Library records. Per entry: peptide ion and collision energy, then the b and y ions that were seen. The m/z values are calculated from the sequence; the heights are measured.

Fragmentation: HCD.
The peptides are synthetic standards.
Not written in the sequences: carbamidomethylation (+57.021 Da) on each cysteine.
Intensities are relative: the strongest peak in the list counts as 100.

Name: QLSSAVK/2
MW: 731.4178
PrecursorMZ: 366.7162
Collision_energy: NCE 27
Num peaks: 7
147.113 63 y1+
246.145 4 y5++
246.181 16 y2+
317.218 25 y3+
404.250 32 y4+
491.282 100 y5+
604.366 11 y6+

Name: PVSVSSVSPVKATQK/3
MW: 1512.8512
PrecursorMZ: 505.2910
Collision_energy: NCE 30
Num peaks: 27
147.113 14 y1+
197.128 37 b2+
275.171 2 y2+
284.160 14 b3+
376.219 5 y3+
383.229 5 b4+
386.240 27 y7++
429.756 21 y8++
447.256 8 y4+
470.261 3 b5+
479.290 4 y9++
522.806 8 y10++
557.293 9 b6+
566.322 37 y11++
575.351 13 y5+
615.856 12 y12++
620.351 3 b13++
656.361 2 b7+
659.372 100 y13++
674.420 4 y6+
708.906 23 y14++
743.393 2 b8+
771.472 31 y7+
858.504 29 y8+
957.573 5 y9+
1044.605 5 y10+
1131.637 9 y11+

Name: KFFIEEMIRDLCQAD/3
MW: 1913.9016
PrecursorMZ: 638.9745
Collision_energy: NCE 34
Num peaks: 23
134.045 93 y1+
205.082 63 y2+
276.171 21 b2+
333.140 4 y3+
333.186 2 b5++
397.708 2 b6++
423.239 19 b3+
463.228 1 b7++
493.171 3 y4+
536.323 27 b4+
597.821 9 b9++
655.334 100 b10++
665.366 18 b5+
711.876 89 b11++
791.891 66 b12++
794.408 28 b6+
855.921 33 b13++
891.439 3 b14++
925.449 13 b7+
1038.533 3 b8+
1194.634 2 b9+
1309.661 4 b10+
1422.745 2 b11+